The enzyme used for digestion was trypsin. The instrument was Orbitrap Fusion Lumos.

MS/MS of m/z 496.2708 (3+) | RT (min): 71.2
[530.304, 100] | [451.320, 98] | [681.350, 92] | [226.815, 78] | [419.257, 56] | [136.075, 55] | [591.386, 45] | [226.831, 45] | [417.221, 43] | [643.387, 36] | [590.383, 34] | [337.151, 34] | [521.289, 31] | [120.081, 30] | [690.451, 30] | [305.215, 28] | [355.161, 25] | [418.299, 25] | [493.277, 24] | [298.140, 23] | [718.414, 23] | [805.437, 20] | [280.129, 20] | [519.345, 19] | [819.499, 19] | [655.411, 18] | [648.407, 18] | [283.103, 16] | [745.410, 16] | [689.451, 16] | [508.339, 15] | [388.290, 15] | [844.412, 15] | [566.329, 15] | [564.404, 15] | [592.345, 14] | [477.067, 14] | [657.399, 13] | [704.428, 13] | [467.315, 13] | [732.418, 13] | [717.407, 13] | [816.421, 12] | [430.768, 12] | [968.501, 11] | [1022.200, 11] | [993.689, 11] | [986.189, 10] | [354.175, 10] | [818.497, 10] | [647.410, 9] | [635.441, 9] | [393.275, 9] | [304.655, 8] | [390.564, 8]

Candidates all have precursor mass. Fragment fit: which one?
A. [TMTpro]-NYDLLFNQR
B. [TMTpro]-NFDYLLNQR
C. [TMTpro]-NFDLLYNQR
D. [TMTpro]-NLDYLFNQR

B. Match counts for b and y ions: 2 for A, 7 for B, 4 for C and 2 for D.

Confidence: 99%
Matched peaks: 417.221 y3; 530.304 y4; 643.387 y5; 419.257 b1; 566.329 b2; 681.350 b3; 844.412 b4; 816.421 a4; 120.081 immonium F; 136.075 immonium Y; 305.215 tag ion